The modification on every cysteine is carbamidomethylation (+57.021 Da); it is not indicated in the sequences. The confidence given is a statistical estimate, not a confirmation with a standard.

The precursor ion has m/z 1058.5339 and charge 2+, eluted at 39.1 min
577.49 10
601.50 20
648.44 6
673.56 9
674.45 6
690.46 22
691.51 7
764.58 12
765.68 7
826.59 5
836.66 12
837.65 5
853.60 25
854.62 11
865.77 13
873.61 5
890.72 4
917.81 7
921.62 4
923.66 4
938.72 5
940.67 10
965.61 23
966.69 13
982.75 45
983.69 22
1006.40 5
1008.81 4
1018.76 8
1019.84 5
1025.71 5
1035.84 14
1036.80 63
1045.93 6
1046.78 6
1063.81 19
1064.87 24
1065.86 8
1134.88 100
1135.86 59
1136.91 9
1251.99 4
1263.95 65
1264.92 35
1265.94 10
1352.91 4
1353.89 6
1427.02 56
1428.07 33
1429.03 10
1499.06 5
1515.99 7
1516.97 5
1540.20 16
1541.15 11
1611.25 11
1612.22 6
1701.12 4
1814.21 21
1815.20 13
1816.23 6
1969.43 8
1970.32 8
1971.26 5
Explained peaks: 1134.88: y_11, 1263.95: y_12, 1036.80: b_9-NH3, 1135.86: y_11 iso1, 1427.02: y_13, 982.75: b_8, 1264.92: y_12 iso1, 1428.07: y_13 iso1, 853.60: b_7, 965.61: b_8-NH3, 690.46: b_6, 983.69: b_8 iso1, 1814.21: b_16, 601.50: y_6, 1063.81: y_10, 1540.20: y_14, 1035.84: b_9-H2O, 865.77: y_8, 1815.20: b_16 iso1, 836.66: b_7-NH3, 764.58: y_7, 854.62: b_7 iso1, 1541.15: y_14 iso1, 1611.25: y_15, 577.49: b_5, 673.56: b_6-NH3, 1515.99: b_13, 691.51: b_6 iso1, 765.68: y_7 iso1, 1612.22: y_15 iso1, 1045.93: y_10-H2O, 1499.06: b_13-NH3, 837.65: b_7-NH3 iso1, 1516.97: b_13 iso1, 1025.71: a_9, 1701.12: b_15, 1251.99: b_11, 1352.91: b_12
Matches:
- NIDYALYEAPTTYGQIGVK (confidence 0.99)
Formula: C97H146N22O31
Share of listed intensity explained: 81%
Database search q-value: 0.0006
Source protein: Small ribosomal subunit protein uS3 (rpsC, Q6MSN1)
Protein positions: 184-202
Observed mass: 2115.053 Da
Cleavage: one end was not made by the enzyme

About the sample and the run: The study's record names Mycoplasmoides genitalium G37 and Mycoplasma mycoides subsp. capri str. GM12. The study tests whether the surface protein hexosylation system, which uses hexoses cleaved from exogenous oligosaccharides, is conserved in minimal-genome mycoplasmas, including the synthetic minimal bacterium JCVI-Syn3A. Membrane-enriched proteins were digested and analysed by LC-MS/MS to find hexosylated peptides and sites. Proteolysis was carried out with trypsin. Recorded on LTQ Orbitrap Velos Pro. Fragments were measured at unit resolution, so match them within 0.5 m/z.